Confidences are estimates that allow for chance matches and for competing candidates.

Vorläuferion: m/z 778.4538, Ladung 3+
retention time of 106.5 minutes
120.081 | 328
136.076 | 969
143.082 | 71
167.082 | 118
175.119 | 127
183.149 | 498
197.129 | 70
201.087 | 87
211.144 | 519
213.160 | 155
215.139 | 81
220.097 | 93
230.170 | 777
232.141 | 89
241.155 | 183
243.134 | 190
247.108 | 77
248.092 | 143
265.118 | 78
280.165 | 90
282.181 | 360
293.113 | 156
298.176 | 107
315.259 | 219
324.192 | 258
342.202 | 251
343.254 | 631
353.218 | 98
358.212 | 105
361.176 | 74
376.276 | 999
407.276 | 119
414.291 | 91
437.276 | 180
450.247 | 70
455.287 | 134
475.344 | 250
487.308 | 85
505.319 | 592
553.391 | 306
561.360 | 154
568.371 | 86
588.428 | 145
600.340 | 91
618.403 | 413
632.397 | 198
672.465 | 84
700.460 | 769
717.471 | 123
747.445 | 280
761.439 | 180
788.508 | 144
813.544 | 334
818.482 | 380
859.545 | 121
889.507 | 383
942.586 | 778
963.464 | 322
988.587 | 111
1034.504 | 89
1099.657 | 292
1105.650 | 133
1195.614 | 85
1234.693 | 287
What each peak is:
y1 +K(tmt): 376.276
y2 +E: 505.319
y3 +L: 618.403
y4 +E: 747.445
y5 +A: 818.482
y8 +PLA: 1099.657
b1 +(tmt)-I: 343.254
b3 +PL: 553.391
b4 +F: 700.460
b5 +L: 813.544
b6 +E: 942.586
b7 +Y: 1105.650
b8 +E: 1234.693
y2-18: 487.308
a1: 315.259
a4: 672.465
int(AA): 143.082
int(PL-28): 183.149
int(AE): 201.087
int(PL): 211.144
int(LE-28): 215.139
int(LE): 243.134
int(EY-28): 265.118
int(PLA): 282.181
int(EY): 293.113
int(PLAA): 353.218
int(PLF): 358.212
int(PLFLE): 600.340
Imm-F: 120.081
Imm-Y: 136.076
cleaved tag: 230.170
Candidate: (tmt)-IPLFLEYEPLAAELEK(tmt), probability 99%
Modified residues: a TMT 6/10/11-plex tag on the N-terminus and a TMT 6/10/11-plex tag on K16 | Theoretical neutral mass: 2332.3336 Da | Bonds covered: 12 of 15 | Observed mass: 2332.340 Da | Residues the ladder does not order: P2-L3, P9-A11

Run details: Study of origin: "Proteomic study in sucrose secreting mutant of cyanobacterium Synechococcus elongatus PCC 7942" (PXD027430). Species: Synechococcus elongatus PCC 7942 = FACHB-805. Protein pellets digested with trypsin in ammonium bicarbonate/trifluoroethanol after TCEP/iodoacetamide; C18 StageTip cleanup; TMT labelling, pooled, SepPak cleanup; nanoLC C18 125 min gradient; Q Exactive HF-X, top-10 HCD. Recorded for this sample: strain: PCC 7942. The sample was digested using trypsin.